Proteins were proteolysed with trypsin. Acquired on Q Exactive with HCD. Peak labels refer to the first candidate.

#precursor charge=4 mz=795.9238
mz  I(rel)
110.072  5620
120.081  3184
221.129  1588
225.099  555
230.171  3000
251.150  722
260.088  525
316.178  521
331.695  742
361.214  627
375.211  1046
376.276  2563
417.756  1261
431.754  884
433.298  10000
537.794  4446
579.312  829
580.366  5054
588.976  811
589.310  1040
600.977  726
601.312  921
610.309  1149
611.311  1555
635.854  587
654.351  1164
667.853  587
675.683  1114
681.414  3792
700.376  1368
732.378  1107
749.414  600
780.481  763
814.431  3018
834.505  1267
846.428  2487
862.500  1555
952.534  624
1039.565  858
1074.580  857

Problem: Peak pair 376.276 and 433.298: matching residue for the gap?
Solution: The gap is 57.022, which matches glycine (G), residue mass 57.021.

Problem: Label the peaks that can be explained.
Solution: 376.28 (y1 +K[TMT6plex]); 433.30 (y2 +G); 580.37 (y3 +F); 681.41 (y4 +T); 780.48 (y5 +V); 952.53 (y7 +GD); 1039.57 (y8 +S); 331.70 (b3^2 +[TMT6plex]-RFE); 749.41 (b4 +S); 375.21 (b4^2); 862.50 (b5 +I); 431.75 (b5^2); 1074.58 (b7 +PD); 537.79 (b7^2); 611.31 (b8^2 +M[Oxidation]); 667.85 (b9^2 +L); 732.38 (b10^2 +E); 846.43 (b12^2 +LD); 610.31 (b13^3 +H); 834.51 (a5); 251.15 (internal HL); 260.09 (internal SGD); 110.07 (immonium H); 120.08 (immonium F); 230.17 (cleaved tag)

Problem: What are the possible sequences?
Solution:
1. [TMT6plex]-RFESIPDM[Oxidation]LELDHLTVSGDVTFGK[TMT6plex] (prob. 0.99)

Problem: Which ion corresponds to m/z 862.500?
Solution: The peak at m/z 862.500 is b5: the first 5 residues (RFESI), charge 1+.

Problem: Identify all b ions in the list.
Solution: b3, b4, b5, b7, b8, b9, b10, b12 and b13.